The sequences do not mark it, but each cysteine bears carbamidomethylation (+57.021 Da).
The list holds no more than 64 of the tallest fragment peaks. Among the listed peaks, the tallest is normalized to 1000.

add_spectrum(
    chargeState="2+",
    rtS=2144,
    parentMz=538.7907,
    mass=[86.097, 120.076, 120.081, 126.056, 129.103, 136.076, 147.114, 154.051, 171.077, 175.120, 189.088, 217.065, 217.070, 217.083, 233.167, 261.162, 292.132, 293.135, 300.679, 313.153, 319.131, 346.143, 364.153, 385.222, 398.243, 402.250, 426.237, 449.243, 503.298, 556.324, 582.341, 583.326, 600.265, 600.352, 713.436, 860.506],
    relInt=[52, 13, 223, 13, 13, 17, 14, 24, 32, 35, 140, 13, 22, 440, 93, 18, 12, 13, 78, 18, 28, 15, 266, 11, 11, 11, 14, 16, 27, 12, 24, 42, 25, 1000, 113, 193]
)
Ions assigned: 86.10 -> imm(L/I) | 120.08 -> imm(F) | 175.12 -> y1 | 189.09 -> a2 | 217.08 -> b2 | 233.17 -> internal FI-CO | 261.16 -> internal FI | 300.68 -> y5++ | 313.15 -> internal PTN | 346.14 -> b3-H2O | 364.15 -> b3 | 385.22 -> y3-NH3 | 402.25 -> y3 | 426.24 -> internal IPTN | 503.30 -> y4 | 582.34 -> y5-H2O | 583.33 -> y5-NH3 | 600.35 -> y5 | 713.44 -> y6 | 860.51 -> y7
First choice: SEFIPTNLR (0.99)
Modifications: none
Monoisotopic mass: 1075.5662 Da
Error: +0.6 ppm
Share of listed intensity explained: 91%
Bonds covered: 6 of 8
Neutral mass: 1075.567 Da
Order not shown by the fragments: S1-E2, N7-L8

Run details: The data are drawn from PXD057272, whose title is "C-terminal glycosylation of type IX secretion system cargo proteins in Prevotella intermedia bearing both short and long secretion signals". The sample was obtained from Prevotella intermedia ATCC 25611 = DSM 20706. Recorded for this sample: strain: ATCC 25611; medium: brain-heart infusion and tryptic soy broth with hemin, vitamin K and cysteine; time: 24 h growth. Proteins were digested with trypsin. Mass spectrometer used: Orbitrap Fusion Lumos.